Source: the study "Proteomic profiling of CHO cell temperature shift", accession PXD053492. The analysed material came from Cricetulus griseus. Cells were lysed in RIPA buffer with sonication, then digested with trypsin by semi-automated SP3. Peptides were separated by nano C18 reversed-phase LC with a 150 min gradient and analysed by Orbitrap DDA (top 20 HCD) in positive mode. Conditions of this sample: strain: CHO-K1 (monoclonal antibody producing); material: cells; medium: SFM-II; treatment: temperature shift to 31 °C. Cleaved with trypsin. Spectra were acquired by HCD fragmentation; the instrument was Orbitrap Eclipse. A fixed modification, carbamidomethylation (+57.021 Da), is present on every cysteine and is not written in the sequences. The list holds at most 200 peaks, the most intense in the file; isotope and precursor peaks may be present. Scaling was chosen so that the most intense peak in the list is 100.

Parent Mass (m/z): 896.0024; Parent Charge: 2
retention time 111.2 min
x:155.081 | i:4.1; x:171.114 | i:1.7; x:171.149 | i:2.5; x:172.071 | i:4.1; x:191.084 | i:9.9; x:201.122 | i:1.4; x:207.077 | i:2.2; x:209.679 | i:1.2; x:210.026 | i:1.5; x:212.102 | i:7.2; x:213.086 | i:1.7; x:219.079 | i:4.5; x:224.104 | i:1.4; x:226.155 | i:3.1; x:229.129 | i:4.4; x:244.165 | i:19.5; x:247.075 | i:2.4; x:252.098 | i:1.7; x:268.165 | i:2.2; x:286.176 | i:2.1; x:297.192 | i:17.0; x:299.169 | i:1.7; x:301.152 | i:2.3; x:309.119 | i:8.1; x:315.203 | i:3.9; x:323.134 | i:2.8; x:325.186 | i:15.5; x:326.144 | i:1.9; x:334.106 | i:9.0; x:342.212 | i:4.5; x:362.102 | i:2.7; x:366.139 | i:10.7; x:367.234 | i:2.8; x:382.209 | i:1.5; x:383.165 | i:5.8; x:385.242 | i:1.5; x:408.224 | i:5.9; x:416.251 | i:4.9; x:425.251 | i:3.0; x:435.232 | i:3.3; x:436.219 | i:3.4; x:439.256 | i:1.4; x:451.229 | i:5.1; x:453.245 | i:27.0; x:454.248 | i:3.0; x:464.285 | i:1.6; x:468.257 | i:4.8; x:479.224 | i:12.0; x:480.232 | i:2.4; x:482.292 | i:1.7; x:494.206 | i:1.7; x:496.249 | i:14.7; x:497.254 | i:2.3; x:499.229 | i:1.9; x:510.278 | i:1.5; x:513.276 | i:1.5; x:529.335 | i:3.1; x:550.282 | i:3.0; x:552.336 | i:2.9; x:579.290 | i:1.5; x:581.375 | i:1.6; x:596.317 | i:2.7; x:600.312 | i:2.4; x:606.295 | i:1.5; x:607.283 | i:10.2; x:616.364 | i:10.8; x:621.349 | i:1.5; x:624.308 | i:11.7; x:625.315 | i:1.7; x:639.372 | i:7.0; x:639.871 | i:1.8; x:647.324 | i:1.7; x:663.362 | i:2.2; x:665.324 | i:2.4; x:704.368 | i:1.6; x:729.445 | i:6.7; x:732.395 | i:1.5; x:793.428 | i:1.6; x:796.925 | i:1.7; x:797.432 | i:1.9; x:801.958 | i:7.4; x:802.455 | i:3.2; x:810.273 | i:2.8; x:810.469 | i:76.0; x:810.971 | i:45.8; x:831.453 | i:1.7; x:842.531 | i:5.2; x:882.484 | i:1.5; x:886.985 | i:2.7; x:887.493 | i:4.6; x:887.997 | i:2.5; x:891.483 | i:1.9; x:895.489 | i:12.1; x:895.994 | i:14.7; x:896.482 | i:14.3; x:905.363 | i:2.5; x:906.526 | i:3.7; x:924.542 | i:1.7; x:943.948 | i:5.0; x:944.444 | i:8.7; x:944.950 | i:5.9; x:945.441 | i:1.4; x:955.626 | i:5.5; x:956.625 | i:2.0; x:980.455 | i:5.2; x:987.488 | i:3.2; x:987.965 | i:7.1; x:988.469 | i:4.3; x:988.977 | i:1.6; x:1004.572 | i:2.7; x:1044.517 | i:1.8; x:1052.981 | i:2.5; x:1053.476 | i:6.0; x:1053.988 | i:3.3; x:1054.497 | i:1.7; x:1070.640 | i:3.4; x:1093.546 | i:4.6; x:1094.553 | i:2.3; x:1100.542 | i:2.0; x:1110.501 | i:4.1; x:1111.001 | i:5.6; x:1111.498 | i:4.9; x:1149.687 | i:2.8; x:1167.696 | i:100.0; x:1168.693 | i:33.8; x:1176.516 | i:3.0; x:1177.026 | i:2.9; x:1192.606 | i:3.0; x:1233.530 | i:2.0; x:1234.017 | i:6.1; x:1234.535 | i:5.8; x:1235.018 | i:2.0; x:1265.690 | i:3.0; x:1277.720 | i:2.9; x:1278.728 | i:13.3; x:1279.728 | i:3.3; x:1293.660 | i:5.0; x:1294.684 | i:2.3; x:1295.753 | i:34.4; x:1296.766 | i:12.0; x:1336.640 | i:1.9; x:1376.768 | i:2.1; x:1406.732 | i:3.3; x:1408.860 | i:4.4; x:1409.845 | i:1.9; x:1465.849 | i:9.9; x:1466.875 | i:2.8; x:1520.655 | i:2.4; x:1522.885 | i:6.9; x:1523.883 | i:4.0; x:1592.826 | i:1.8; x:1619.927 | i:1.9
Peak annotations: 1167.696 -> y11, 810.469 -> y16^2+, 810.971 -> y16^2+ isotope, 1295.753 -> y12, 1168.693 -> y11 isotope, 453.245 -> internal PGGIQ, 244.165 -> y2, 297.192 -> y3-18, 325.186 -> internal PGGI, 496.249 -> b6, 1278.728 -> y12-17, 1296.766 -> y12 isotope, 479.224 -> b6-17, 624.308 -> b7, 616.364 -> y6, 366.139 -> b5-17, 607.283 -> b7-17, 1465.849 -> y14, 309.119 -> b4-17, 801.958 -> y16-17^2+, 212.102 -> internal NP, 639.372 -> y12-18^2+, 1522.885 -> y15, 729.445 -> y7, 383.165 -> b5, 955.626 -> y9, 842.531 -> y8, 416.251 -> y4, 468.257 -> a6, 887.493 -> parent-17^2+, 155.081 -> internal PG, 172.071 -> b2, 1523.883 -> y15 isotope, 315.203 -> y3, 1070.640 -> y10, 1279.728 -> y12-17 isotope, 802.455 -> y16-17^2+ isotope, 529.335 -> y5, 226.155 -> y2-18, 454.248 -> internal PGGIQ isotope, 552.336 -> internal PDLLI, 1149.687 -> y11-18, 886.985 -> parent-18^2+, 596.317 -> a7, 887.997 -> parent-17^2+ isotope, 480.232 -> b6-17 isotope, 497.254 -> b6 isotope, 268.165 -> internal LTA-18, 286.176 -> internal LTA, 956.625 -> y9 isotope, 1619.927 -> y16, 326.144 -> b4, 639.871 -> y12-18^2+ isotope, 171.114 -> internal GI, 299.169 -> internal GIQ, 252.098 -> b3-17, 625.315 -> b7 isotope, 213.086 -> internal PD, 606.295 -> b7-18, 439.256 -> internal PDLL, 201.122 -> internal IS
Peptide call: GNPGGIQPDLLISLTAPK
Confidence: 0.99
Mods: none
Elemental formula: C80H135N21O25
Calculated monoisotopic mass: 1789.9938 Da
Matched intensity: 67%
Neutral mass: 1789.990 Da